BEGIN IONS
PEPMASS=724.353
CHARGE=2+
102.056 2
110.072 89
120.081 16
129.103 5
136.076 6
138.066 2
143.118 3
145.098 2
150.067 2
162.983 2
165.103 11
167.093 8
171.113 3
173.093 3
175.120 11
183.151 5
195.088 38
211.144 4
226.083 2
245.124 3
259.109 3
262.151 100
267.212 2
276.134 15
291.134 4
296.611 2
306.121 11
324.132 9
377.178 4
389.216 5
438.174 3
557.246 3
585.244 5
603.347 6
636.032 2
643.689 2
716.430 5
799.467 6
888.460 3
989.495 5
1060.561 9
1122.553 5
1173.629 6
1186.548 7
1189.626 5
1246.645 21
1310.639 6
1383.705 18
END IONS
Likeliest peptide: HGENFM[+15.9949]ILLDSR
Match probability: 99%
Competing matches: -
PTMs: oxidation on M6; Molecular formula: C62H98N18O20S; Bond coverage: 10 of 11; From protein: Small ribosomal subunit protein uS4 (rpsD, P21466); Order taken from the database: none
Peak assignments: y2 at 262.151, imm H at 110.072, b2 at 195.088, y11-64 at 1246.645, imm F at 120.081, b3-18 at 306.121, y1 at 175.120, b3 at 324.132, a2 at 167.093, b10 at 1186.548, y11 at 1310.639, y7-64 at 799.467, y5 at 603.347, b10-64 at 1122.553, b5 at 585.244, y6 at 716.430, y10-64 at 1189.626, y3 at 377.178, b4 at 438.174, a5 at 557.246, y2-17 at 245.124, imm E at 102.056

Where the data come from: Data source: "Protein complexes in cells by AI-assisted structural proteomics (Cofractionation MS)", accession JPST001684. Sample organism: Bacillus subtilis subsp. subtilis str. 168. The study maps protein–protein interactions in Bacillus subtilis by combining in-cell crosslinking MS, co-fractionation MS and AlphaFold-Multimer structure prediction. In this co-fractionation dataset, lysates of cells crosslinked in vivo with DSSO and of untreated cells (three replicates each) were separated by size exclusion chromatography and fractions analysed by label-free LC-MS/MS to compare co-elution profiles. Sample conditions: strain: 168. Digestion protease: trypsin. Run on Q Exactive.